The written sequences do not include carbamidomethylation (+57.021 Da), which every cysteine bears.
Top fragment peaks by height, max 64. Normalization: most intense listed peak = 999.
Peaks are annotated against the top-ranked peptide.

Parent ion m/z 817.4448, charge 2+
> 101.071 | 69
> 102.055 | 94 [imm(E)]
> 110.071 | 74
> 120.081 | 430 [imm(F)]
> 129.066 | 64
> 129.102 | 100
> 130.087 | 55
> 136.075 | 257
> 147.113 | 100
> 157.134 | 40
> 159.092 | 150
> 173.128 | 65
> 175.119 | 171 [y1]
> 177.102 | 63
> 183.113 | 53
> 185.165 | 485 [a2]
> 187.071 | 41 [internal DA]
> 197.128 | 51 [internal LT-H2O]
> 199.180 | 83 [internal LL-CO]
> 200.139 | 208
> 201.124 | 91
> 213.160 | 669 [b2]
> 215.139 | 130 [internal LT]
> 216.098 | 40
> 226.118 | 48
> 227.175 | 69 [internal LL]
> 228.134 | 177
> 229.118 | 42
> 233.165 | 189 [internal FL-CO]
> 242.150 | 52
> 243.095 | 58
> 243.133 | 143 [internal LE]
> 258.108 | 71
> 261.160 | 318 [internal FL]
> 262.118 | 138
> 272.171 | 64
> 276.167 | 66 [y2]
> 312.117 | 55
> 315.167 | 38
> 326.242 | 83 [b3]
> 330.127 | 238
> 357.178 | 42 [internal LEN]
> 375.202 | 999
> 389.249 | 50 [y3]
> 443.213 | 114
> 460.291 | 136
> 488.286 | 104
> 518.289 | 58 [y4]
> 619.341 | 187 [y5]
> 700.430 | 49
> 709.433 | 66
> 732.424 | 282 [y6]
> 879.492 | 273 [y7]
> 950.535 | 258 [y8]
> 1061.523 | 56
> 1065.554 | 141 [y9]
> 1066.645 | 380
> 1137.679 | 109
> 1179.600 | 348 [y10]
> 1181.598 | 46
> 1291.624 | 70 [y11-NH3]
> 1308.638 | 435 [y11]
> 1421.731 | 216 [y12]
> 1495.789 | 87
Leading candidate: VLLENDAFLTELTR - almost certain
Mods: none
Elemental formula: C73H120N18O24
Monoisotopic mass: 1632.8723 Da
Precursor error: +1.7 ppm
Share of listed intensity explained: 54%
Bond coverage: 12 of 13
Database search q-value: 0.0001
Organism: Danio rerio
Observed mass: 1632.875 Da
Residues whose order the peaks leave open: V1-L2

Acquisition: Organism(s): Danio rerio. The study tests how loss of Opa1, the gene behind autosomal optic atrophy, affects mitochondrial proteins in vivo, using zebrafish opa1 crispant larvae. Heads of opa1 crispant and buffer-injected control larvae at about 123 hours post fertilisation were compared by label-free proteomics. Conditions of this sample: material: larval heads. Enzyme: trypsin. The data come from Q Exactive. Fragment peaks have been charge-reduced to 1+ wherever their charge could be determined.